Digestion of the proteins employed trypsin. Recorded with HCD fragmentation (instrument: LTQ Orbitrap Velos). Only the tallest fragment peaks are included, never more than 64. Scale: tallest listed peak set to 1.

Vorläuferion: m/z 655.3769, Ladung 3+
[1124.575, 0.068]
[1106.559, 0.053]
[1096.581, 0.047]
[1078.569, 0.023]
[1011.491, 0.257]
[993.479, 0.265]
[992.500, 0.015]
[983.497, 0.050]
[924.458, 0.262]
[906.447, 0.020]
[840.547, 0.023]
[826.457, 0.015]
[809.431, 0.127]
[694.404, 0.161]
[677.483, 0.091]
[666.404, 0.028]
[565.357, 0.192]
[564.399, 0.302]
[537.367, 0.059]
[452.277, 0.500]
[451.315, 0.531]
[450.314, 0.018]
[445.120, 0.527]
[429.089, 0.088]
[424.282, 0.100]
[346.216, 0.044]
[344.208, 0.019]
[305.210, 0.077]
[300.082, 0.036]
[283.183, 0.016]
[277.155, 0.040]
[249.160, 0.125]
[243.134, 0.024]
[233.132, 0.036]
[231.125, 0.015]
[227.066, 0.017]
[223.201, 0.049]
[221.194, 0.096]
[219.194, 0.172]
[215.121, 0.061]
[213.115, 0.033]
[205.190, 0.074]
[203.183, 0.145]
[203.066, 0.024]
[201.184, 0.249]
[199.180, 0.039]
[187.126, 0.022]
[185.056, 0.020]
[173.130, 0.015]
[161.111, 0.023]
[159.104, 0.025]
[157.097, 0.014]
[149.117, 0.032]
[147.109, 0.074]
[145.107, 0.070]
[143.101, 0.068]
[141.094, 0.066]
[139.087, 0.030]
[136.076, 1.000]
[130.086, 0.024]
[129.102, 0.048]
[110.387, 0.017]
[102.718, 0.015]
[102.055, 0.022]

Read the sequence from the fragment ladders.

Converting the precursor at m/z 655.3769 (3+) to neutral mass gives 1963.109 Da.

Reading the y ions from the C-terminus, with water plus a proton (19.018) as the start:
y1 451.315: +432.297 = K(+304.21)
y2 564.399: +113.084 = L/I
y3 677.483: +113.084 = L/I
y4 840.547: +163.064 = Y
Last y ion to whole peptide (MH+): 1123.57 = a gap of unknown composition

Take a proton (1.007) as the start and read the b series from the N-terminus:
b1 452.277: +451.270 = F with the terminal +304.21
b2 565.357: +113.080 = L/I
b3 694.404: +129.047 = E
b4 809.431: +115.027 = D
b5 924.458: +115.027 = D
b6 1011.491: +87.033 = S
b7 1124.575: +113.084 = L/I

The matched sequence, [iTRAQ8plex]-FLEDDSLYLLK[iTRAQ8plex], has a theoretical mass of 1963.113 Da. These steps cannot tell L from I.

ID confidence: 99%
Peak annotations:
mz,ion
102.055,immonium E
136.076,immonium Y
185.056,internal-DS-H2O
203.066,internal-DS
243.134,internal-LE
249.160,internal-LY-CO
277.155,internal-LY
305.210,whole tag
424.282,a1
451.315,y1
452.277,b1
537.367,a2
564.399,y2
565.357,b2
666.404,a3
677.483,y3
694.404,b3
809.431,b4
840.547,y4
906.447,b5-H2O
924.458,b5
983.497,a6
993.479,b6-H2O
1011.491,b6
1096.581,a7
1106.559,b7-H2O
1124.575,b7